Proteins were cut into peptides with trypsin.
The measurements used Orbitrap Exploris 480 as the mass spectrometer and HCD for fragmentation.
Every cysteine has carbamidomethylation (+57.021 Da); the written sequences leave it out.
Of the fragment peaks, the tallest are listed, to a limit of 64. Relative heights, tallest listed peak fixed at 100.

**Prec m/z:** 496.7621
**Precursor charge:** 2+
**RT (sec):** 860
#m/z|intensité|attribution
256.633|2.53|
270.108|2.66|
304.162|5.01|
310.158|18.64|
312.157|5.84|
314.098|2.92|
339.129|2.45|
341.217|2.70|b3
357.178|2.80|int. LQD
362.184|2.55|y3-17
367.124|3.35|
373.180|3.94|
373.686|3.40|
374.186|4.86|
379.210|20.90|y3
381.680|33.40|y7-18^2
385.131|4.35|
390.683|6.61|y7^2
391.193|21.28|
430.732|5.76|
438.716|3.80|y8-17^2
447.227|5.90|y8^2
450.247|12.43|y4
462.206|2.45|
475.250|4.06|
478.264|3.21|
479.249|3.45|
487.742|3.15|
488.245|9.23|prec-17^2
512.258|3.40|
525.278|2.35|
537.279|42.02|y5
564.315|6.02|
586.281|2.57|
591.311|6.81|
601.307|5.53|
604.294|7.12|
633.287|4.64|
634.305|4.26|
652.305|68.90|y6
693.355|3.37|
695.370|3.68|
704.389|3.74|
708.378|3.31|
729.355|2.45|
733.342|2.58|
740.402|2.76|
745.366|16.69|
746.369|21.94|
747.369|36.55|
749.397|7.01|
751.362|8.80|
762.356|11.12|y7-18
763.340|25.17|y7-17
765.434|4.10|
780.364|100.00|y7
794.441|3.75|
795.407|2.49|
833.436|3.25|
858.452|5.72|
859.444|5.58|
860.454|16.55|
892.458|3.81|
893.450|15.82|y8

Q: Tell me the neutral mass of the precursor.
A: By the relation M = (m/z − 1.00728) × 2, M is 991.510 Da.

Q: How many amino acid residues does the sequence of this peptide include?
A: Peptide length = 9 residues.

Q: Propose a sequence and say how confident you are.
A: VLQDSAFGR (secure)